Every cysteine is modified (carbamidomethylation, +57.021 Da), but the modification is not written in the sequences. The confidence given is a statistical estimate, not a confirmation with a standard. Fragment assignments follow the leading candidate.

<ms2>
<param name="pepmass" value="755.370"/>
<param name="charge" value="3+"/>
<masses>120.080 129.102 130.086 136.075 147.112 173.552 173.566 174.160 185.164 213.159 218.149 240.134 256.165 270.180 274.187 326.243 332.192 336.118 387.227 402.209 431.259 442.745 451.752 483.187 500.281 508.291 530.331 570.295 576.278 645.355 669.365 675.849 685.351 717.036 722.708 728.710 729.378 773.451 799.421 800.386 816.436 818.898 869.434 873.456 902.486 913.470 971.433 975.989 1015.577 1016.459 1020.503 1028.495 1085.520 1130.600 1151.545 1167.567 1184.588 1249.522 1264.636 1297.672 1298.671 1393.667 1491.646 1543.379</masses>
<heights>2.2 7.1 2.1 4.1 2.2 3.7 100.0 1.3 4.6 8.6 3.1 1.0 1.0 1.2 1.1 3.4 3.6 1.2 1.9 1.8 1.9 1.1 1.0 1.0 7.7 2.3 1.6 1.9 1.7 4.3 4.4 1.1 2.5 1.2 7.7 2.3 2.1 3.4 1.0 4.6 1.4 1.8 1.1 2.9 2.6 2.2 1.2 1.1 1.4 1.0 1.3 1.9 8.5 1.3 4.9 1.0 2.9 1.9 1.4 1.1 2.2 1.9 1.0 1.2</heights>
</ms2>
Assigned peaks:
  147.112 y1+
  218.149 y2+
  332.192 y3+
  431.259 y4+
  530.331 y5+
  645.355 y6+
  773.451 y7+
  387.227 y7++
  902.486 y8+
  451.752 y8++
  1015.577 y9+
  508.291 y9++
  1130.600 y10+
  675.849 y12++
  402.209 b4+
  971.433 b9+
  1249.522 b11+
  1491.646 b13+
  129.102 y1-H2O+
  130.086 y1-NH3+
  442.745 y8-H2O++
  570.295 b6-H3PO4+
  669.365 b7-H3PO4+
  816.436 b8-H3PO4+
  873.456 b9-H3PO4+
  1151.545 b11-H3PO4+
  576.278 b11-H3PO4++
  1264.636 b12-H3PO4+
  1393.667 b13-H3PO4+
  818.898 b15-H3PO4++
  722.708 p-H3PO4+++
  336.118 int GYD
  483.187 int FGYD
  120.080 immonium F
  136.075 immonium Y
Matches:
#1 TSGRVS[+79.9663]VFGYDLEKDVVNAK 90%
#2 TS[+79.9663]GRVSVFGYDLEKDVVNAK 5%
The site of the modification is ambiguous.
PTMs: phosphorylation on S6 | Chemical formula: C96H155N26O35P | Order not shown by the fragments: T1-R4, V5-F8

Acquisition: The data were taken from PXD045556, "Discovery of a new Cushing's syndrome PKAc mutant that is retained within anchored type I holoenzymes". Species in the dataset: Escherichia coli and Homo sapiens. Conditions of this sample: material: purified recombinant PKA catalytic subunit; genotype: PKAc W196G; method: nano-LC C18, Orbitrap Fusion, HCD DDA.